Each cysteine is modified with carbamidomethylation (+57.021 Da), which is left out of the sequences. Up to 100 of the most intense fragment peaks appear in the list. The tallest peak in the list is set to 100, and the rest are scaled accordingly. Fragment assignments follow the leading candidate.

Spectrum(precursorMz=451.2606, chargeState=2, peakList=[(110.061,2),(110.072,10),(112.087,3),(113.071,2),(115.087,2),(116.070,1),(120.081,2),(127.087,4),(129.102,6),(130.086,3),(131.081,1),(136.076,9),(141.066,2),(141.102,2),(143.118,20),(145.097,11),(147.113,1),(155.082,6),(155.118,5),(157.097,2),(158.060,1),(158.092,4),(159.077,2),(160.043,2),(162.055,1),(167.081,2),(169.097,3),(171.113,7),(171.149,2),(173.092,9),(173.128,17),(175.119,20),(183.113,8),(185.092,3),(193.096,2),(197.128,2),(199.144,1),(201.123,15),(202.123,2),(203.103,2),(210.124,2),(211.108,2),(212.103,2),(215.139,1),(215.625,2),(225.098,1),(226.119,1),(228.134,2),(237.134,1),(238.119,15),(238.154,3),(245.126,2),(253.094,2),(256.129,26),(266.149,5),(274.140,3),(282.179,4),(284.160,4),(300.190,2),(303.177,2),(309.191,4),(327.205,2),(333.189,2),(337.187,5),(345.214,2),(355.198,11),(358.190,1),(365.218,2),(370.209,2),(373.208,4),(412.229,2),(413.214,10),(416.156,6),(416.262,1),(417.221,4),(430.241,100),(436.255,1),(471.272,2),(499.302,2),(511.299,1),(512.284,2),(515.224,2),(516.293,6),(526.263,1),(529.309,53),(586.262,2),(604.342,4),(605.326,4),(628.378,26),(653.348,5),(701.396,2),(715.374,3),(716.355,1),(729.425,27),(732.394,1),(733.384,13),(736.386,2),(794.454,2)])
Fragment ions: 175.12 y1, 333.19 y3, 430.24 y4, 215.63 y4^2, 529.31 y5, 628.38 y6, 729.43 y7, 365.22 y7^2, 173.09 b2, 274.14 b3, 373.21 b4, 158.09 y1-NH3, 245.13 y2-NH3, 412.23 y4-H2O, 413.21 y4-NH3, 511.30 y5-H2O, 512.28 y5-NH3, 155.08 b2-H2O, 256.13 b3-H2O, 355.20 b4-H2O, 145.10 a2, 345.21 a4, 131.08 int. AS-CO, 141.07 int. AS-H2O, 141.10 int. PA-CO, 159.08 int. AS, 169.10 int. PA, 171.15 int. VV-CO, 173.13 int. TV-CO, 183.11 int. TV-H2O, 185.09 int. TT-H2O, 197.13 int. VP, 199.14 int. VV, 201.12 int. TV, 203.10 int. TT, 282.18 int. TVV-H2O, 300.19 int. TVV, 112.09 imm. R-NH3
Matches:
1. ATTVVPASR - very strong, 99%
Chemical formula: C38H68N12O13
Share of listed intensity explained: 65%
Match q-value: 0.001
Protein match: Small ribosomal subunit protein uS8 (rpsH, Q31L20)
Neutral mass: 900.507 Da
Termini: one end was not made by the enzyme
Residues the ladder does not order: A1-T2, A7-S8

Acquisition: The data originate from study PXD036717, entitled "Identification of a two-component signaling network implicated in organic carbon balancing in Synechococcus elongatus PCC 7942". Source species: Synechococcus elongatus PCC 7942 = FACHB-805. The sample: strain: PCC 7942; material: cells; genotype: sucrose export strain (CscB-SPS); extract: streptavidin-enriched biotinylated proteins; comparison: ManS-APEX2 bait versus parent strain without fusion. Cleavage enzyme: trypsin. Mass spectrometer: Q Exactive. Processing: isotope clusters collapsed and converted to charge 1; other peaks left as measured.